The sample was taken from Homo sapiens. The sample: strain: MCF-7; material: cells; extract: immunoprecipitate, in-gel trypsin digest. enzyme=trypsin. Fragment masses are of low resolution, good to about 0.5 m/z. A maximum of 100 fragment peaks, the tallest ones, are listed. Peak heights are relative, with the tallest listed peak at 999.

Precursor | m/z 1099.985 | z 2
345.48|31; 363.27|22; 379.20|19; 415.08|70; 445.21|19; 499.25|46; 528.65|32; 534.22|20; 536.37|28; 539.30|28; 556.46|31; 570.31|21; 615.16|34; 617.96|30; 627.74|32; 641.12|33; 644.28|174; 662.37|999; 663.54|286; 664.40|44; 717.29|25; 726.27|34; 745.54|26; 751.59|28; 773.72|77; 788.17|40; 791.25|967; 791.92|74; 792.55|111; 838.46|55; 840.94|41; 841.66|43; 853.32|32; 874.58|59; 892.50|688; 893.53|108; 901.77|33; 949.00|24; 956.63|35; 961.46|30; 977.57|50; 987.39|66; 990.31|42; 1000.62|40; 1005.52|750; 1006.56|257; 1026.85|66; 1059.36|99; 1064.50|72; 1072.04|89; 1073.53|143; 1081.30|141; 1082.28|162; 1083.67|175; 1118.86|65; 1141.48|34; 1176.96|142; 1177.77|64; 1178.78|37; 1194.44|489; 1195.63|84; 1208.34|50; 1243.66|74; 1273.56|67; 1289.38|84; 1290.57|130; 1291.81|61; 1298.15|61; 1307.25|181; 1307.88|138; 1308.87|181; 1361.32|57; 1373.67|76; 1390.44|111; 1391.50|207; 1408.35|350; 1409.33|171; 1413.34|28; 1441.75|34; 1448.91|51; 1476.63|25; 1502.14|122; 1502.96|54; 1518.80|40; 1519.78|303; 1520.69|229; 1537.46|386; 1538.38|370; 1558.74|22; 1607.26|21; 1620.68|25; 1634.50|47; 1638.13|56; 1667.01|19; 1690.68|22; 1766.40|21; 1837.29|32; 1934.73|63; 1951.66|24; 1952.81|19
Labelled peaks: -
Interpretation: no confident match
Precursor neutral mass: 2197.955 Da